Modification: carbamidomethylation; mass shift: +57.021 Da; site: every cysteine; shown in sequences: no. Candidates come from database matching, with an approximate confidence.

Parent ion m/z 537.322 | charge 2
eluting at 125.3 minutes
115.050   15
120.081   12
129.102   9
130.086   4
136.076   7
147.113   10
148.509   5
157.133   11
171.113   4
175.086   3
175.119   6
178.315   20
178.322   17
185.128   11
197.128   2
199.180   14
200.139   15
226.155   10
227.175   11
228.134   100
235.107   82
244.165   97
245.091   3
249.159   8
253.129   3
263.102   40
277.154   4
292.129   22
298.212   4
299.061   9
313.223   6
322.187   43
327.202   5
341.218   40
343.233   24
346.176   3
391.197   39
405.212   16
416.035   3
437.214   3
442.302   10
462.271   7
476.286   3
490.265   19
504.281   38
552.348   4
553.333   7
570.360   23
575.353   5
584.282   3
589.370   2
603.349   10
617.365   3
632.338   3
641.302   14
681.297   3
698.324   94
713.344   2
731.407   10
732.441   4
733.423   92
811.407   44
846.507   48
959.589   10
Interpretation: [+43.0058]-ALLYQVVPK
Estimated confidence: 0.90
PTMs: carbamylation on the N-terminus | Formula: C51H84N12O13 | Monoisotopic mass: 1072.6281 Da | Share of listed intensity explained: 60% | Cleavages seen: 8 of 8 | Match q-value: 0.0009 | Residues the ladder does not order: none
Ions assigned: 115.050 b1, 129.102 y1-H2O, 130.086 y1-NH3, 136.076 immonium Y, 147.113 y1, 197.128 int(VP), 199.180 int(LL-CO), 200.139 a2, 226.155 y2-H2O, 227.175 int(LL), 228.134 b2, 244.165 y2, 249.159 int(LY-CO), 277.154 int(LY), 292.129 int(YQ), 313.223 a3, 327.202 int(QVV), 341.218 b3, 343.233 y3, 391.197 int(YQV), 405.212 int(LYQ), 442.302 y4, 476.286 a4, 490.265 int(YQVV), 504.281 b4, 553.333 y5-NH3, 570.360 y5, 632.338 b5, 731.407 b6, 733.423 y6, 846.507 y7, 959.589 y8

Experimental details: Conditions of this sample: organism: Homo sapiens; method: Orbitrap Fusion Lumos, trypsin digest, EThcD. Proteins were cut into peptides with trypsin. The peptide ions were fragmented by HCD.